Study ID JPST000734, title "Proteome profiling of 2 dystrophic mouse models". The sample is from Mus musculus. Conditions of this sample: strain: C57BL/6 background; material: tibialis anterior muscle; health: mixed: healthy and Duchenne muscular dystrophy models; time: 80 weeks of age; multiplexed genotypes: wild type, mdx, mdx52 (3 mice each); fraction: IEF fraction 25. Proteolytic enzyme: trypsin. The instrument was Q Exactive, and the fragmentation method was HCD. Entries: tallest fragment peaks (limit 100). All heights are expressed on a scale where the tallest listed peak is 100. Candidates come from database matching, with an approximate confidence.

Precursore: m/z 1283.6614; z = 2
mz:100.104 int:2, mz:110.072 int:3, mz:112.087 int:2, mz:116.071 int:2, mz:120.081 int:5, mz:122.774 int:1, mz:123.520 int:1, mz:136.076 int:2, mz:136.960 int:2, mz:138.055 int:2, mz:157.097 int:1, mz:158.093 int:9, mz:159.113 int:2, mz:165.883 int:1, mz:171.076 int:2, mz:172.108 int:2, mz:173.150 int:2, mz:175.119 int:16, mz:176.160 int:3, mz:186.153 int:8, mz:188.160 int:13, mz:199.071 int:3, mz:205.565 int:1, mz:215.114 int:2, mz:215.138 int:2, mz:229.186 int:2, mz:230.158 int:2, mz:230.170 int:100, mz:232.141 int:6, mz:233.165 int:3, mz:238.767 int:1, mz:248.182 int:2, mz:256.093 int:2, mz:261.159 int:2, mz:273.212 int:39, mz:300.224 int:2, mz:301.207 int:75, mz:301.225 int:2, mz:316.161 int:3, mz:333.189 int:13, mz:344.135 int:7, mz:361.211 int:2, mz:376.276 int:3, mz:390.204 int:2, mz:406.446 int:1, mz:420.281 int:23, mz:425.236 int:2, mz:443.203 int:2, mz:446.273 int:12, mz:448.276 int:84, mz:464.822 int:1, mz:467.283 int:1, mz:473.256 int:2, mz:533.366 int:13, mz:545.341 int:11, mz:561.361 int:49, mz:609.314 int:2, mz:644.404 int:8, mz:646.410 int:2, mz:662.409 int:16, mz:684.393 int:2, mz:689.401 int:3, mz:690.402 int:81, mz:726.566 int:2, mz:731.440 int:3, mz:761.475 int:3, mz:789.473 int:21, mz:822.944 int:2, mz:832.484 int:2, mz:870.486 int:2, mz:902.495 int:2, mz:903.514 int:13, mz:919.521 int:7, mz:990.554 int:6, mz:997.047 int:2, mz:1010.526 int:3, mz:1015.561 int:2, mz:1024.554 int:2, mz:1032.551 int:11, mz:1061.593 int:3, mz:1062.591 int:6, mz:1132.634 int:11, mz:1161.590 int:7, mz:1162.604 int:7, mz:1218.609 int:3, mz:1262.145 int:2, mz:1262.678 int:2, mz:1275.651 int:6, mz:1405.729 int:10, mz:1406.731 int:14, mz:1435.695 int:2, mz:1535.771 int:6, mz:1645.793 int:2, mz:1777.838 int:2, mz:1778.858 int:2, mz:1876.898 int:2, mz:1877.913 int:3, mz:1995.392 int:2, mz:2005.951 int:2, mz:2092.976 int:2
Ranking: {"(tmt)-AFLEVNEEGSEAAASTSVVITGR": "almost certain"}
Mods: a TMT 6/10/11-plex tag on the N-terminus | Formula: C107[13C]4H181N28[15N]O40 | Monoisotopic mass: 2565.3125 Da | Precursor error: -1.7 ppm | Explained intensity: 82% | Backbone bonds with an ion: 21 of 22 | Protein: Antithrombin-III (Serpinc1, P32261) | Species: Mus musculus | Measured neutral mass: 2565.308 Da
Matched peaks:
112.087 immonium R-NH3
120.081 immonium F
158.093 y1-NH3
175.119 y1
215.114 y2-NH3
215.138 int. IT
230.170 cleaved tag
232.141 y2
233.165 int. FL-CO
261.159 int. FL
273.212 a1
301.207 b1
316.161 y3-NH3
333.189 y3
390.204 int. FLE
420.281 a2
446.273 y4
448.276 b2
533.366 a3
545.341 y5
561.361 b3
644.404 y6
662.409 a4
690.402 b4
731.440 y7
761.475 a5
789.473 b5
832.484 y8
902.495 y9-NH3
903.514 b6
919.521 y9
990.554 y10
1032.551 b7
1061.593 y11
1132.634 y12
1161.590 b8
1218.609 b9
1405.729 y15
1406.731 y15 isotope
1645.793 y17-H2O
1777.838 y18
2005.951 y20